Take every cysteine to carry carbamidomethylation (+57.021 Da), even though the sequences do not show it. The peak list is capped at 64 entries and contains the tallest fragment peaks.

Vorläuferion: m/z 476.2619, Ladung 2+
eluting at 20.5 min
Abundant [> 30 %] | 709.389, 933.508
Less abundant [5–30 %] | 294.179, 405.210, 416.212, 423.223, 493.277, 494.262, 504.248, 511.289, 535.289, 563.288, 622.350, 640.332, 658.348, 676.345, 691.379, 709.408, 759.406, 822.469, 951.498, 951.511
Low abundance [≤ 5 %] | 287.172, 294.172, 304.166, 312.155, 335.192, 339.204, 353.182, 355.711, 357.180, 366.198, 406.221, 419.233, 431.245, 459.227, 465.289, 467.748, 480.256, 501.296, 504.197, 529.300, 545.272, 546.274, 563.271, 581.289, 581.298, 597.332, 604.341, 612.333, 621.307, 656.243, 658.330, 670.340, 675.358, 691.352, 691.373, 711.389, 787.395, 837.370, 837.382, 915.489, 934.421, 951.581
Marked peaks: 709.389 [y6], 494.262 [y4], 640.332 [b6-H2O], 511.289 [b5-H2O], 951.511 [parent], 416.212 [internal SKAE], 822.469 [y7], 294.179 [y2], 622.350 [y5], 405.210 [y3-H2O], 658.348 [b6], 423.223 [y3], 691.379 [y6-H2O], 529.300 [b5], 287.172 [internal SKA], 604.341 [y5-H2O], 787.395 [b7-H2O], 312.155 [b3-H2O], 467.748 [parent-NH3²⁺]
Sequence: EISKAEFK
ID confidence: very high
Chemical formula: C43H70N10O14 | Monoisotopic mass: 950.5073 Da | Intensity explained: 56% | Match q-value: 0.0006 | Precursor neutral mass: 950.509 Da

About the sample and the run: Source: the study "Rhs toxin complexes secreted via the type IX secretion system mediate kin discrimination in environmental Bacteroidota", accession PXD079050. The sample was sourced from Chryseobacterium nematophagum. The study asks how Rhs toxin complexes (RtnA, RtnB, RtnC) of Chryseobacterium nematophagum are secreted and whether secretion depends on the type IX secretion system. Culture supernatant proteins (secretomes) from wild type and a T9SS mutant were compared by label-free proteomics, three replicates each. Conditions of this sample: material: culture supernatant (secreted proteins); time: overnight culture; extract: TCA precipitation. Proteins were proteolysed with trypsin. Data were collected on timsTOF HT.